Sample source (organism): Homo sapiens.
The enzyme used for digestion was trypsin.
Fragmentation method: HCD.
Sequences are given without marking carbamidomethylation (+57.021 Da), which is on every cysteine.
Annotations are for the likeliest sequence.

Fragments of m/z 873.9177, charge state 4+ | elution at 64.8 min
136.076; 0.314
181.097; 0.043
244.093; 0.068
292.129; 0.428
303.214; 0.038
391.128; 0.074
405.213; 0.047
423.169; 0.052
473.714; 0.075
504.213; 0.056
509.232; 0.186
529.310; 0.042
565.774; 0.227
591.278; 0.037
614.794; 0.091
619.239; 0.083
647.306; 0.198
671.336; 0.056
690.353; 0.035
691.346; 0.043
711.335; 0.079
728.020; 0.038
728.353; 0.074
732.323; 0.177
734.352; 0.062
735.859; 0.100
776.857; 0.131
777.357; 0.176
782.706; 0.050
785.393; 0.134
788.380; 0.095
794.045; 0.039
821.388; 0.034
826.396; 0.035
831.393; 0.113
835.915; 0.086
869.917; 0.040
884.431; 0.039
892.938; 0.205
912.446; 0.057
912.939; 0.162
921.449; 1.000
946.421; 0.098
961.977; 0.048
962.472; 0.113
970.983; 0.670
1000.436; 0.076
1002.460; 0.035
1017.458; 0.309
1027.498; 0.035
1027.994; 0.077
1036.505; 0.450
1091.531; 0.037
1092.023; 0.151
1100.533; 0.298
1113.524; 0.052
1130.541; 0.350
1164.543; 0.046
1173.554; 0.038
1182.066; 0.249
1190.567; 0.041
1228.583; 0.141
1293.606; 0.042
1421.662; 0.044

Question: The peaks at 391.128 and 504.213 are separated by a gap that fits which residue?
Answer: The interval measures 113.085 and matches leucine or isoleucine (L/I), residue mass 113.084.

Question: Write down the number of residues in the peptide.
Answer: It contains 30 residues.

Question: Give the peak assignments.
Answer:
y2+ 303.214
y4+ 529.310
y10+ 1228.583
y10++ 614.794
y11++ 671.336
y12++ 735.859
y13++ 785.393
y14++ 835.915
y15++ 892.938
y16++ 921.449
y17++ 970.983
y18++ 1036.505
y19++ 1100.533
y20++ 1182.066
y20+++ 788.380
b2+ 244.093
b3+ 391.128
b4+ 504.213
b5+ 619.239
b6+ 732.323
b7+ 831.393
b8+ 946.421
b9+ 1017.458
b10+ 1130.541
b11+ 1293.606
b12+ 1421.662
y15-NH3++ 884.431
y16-H2O++ 912.446
y16-NH3++ 912.939
y17-H2O++ 961.977
y17-NH3++ 962.472
y18-H2O++ 1027.498
y18-NH3++ 1027.994
y19-H2O++ 1091.531
y19-NH3++ 1092.023
y20-NH3++ 1173.554
b9-NH3+ 1000.436
b10-NH3+ 1113.524
int. YQ 292.129
int. IYQ 405.213
int. YQM 423.169
imm Y 136.076

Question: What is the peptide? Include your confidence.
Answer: NEM(ox)LDIVDAIYQMVGNTVELPEEENTPEKR (almost certain, 99%)

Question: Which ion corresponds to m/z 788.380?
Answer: m/z 788.380, ion y20+++, the last 20 residues (YQMVGNTVELPEEENTPEKR), charge 3+.

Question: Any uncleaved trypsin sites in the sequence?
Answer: 1 missed: after K29.